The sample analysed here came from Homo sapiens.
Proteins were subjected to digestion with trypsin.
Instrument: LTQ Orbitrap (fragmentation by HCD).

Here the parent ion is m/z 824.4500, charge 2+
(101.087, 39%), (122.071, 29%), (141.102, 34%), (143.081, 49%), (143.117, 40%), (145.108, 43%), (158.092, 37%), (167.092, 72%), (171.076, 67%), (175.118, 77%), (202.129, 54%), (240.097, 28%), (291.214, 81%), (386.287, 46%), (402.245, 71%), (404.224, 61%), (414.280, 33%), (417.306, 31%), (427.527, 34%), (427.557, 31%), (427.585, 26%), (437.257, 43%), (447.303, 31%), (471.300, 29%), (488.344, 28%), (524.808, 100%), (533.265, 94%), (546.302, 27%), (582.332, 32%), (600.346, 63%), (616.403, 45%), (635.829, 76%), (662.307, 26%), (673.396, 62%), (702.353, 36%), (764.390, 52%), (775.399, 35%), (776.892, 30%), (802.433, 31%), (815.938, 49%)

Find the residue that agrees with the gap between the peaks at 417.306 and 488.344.
Gap 71.038: alanine (A), residue mass 71.037.

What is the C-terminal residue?
Arginine [R].

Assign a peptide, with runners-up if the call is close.
[iTRAQ4plex]-K[iTRAQ4plex]AQQELEEQTR
Estimated probability: 99%

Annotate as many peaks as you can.
175.118,y1
404.224,y3
533.265,y4
662.307,y5
775.399,y6
417.306,b1
488.344,b2
616.403,b3
437.257,b5++
158.092,y1-NH3
815.938,precursor-NH3++
145.108,whole tag

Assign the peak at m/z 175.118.
m/z 175.118 = y1; the last residue (R), charge 1+.

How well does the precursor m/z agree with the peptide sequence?
With a calculated m/z of 824.4488, the error comes to +1.4 ppm.

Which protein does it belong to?
Moesin (MSN, P26038), residues 360 to 370.